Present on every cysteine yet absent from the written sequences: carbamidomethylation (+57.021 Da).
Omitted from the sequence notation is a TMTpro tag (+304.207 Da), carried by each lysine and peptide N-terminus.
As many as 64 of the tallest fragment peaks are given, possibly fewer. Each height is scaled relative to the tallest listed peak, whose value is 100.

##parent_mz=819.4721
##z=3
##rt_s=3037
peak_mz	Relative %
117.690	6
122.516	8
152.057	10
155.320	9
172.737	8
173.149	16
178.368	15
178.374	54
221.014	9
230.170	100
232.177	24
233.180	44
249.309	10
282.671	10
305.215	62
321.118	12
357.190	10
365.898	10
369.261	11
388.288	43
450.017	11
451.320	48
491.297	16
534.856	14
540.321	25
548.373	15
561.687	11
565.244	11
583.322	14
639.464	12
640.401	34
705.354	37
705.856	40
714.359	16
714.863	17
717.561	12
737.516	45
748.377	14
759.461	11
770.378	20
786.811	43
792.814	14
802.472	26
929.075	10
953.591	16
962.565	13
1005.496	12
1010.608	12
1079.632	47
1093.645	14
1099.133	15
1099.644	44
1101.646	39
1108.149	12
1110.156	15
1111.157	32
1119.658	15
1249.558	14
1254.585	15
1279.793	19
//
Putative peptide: KSEGS[Phospho]PNQGKK
Match probability: 99%
Competing matches: none
Mods: phosphorylation on S5
Formula: C79[13C]28H183N20[15N]8O33P
Theoretical neutral mass: 2455.3942 Da
Intensity explained: 28%
Order not fixed by the main ion series: S2-E3, P6-N7, Q8-K10
What each peak is: 305.215 -> intact tag, 451.320 -> y1, 1079.632 -> b5-98, 737.516 -> b1, 786.811 -> precursor-98^3, 640.401 -> y6^2, 540.321 -> b5-98^2, 1279.793 -> y6, 953.591 -> b3, 534.856 -> y4^2, 1010.608 -> b4, 369.261 -> b1^2

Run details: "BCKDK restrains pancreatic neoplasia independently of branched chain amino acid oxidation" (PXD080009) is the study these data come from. Sample species: Mus musculus. The sample: material: pancreas tissue; extract: phosphopeptide enrichment (Fe-NTA). Enzyme: trypsin. Run on Orbitrap Fusion Lumos, fragmented with HCD.